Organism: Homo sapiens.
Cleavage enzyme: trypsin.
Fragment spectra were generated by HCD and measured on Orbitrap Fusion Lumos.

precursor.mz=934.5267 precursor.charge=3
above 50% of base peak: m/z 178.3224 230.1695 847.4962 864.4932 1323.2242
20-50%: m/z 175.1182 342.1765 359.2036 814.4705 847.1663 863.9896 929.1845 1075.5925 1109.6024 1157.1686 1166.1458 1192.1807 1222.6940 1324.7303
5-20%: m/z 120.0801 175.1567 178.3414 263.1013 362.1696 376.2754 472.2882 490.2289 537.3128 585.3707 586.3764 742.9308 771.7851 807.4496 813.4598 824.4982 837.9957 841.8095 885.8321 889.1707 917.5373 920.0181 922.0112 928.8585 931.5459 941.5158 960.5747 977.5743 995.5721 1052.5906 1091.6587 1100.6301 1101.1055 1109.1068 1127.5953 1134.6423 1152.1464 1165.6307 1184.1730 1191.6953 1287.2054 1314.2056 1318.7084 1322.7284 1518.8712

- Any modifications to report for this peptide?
  Yes. Mods: a TMT 6/10/11-plex tag on K6 and a TMT 6/10/11-plex tag on K10.

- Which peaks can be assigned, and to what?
  Imm-F at 120.0801 | y1 at 175.1182 | whole tag at 230.1695 | b2 at 263.1013 | y3-NH3 at 342.1765 | y3 at 359.2036 | b3 at 362.1696 | y4 at 472.2882 | b4 at 490.2289 | y5 at 585.3707 | int LK(+229.16)D at 586.3764 | y10²⁺ at 742.9308 | y11²⁺ at 807.4496 | y7 at 813.4598 | b10²⁺ at 837.9957 | y17³⁺ at 847.1663 | y12²⁺ at 863.9896 | y12²⁺ iso1 at 864.4932 | precursor-NH3³⁺ at 928.8585 | precursor-NH3³⁺ iso1 at 929.1845 | y8 at 941.5158 | b6 at 960.5747 | b7 at 1075.5925 | b14²⁺ at 1109.1068 | b14²⁺ iso1 at 1109.6024 | y9 at 1127.5953

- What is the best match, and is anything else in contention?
  FDVQLK(+229.16)DLEK(+229.16)WQNNLLPSR
How sure: high
Also possible: none found